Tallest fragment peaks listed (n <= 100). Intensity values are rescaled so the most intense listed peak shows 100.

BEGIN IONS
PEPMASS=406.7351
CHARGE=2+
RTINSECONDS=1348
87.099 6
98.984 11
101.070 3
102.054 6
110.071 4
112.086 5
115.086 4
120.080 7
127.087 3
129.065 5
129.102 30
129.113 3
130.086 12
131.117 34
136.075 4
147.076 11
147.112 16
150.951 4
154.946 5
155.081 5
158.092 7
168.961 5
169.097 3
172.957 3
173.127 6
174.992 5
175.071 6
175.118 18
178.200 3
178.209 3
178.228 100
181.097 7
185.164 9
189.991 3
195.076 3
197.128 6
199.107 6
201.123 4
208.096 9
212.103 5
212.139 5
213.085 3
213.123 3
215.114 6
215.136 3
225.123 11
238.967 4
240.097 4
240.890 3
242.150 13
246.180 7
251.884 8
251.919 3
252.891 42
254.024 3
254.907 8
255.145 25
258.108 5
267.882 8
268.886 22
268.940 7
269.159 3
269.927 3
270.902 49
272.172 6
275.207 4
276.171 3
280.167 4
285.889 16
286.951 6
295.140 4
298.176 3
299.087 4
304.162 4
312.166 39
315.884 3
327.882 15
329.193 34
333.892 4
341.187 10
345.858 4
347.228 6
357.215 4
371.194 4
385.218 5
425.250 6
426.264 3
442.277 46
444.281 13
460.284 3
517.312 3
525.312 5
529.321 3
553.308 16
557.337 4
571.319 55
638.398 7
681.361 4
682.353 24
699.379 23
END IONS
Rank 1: LQEIGPR (confident, 99%)
PTMs: none
Molecular formula: C35H61N11O11
Calculated mass: 811.4552 Da
Mass error: +0.5 ppm
Bonds covered: 6 of 6
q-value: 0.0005
Neutral mass: 811.456 Da
Stretches of unproven order: none
Marked peaks:
571.319,y5
442.277,y4
312.166,y3-NH3
329.193,y3
255.145,y2-NH3
682.353,y6-NH3
699.379,y6
175.118,y1
553.308,y5-H2O
242.150,b2
225.123,b2-NH3
341.187,y6-H2O++
158.092,y1-NH3
425.250,y4-NH3
272.172,y2
102.054,imm. E
112.086,imm. R-NH3
371.194,b3
681.361,y6-H2O
129.113,imm. R
101.070,imm. Q

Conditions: The biological source of the sample is Arabidopsis thaliana. Recorded for this sample: strain: Col-0; method: IP-MS, 140 min gradient, Orbitrap. The digestion used trypsin. Fragmentation was done with HCD.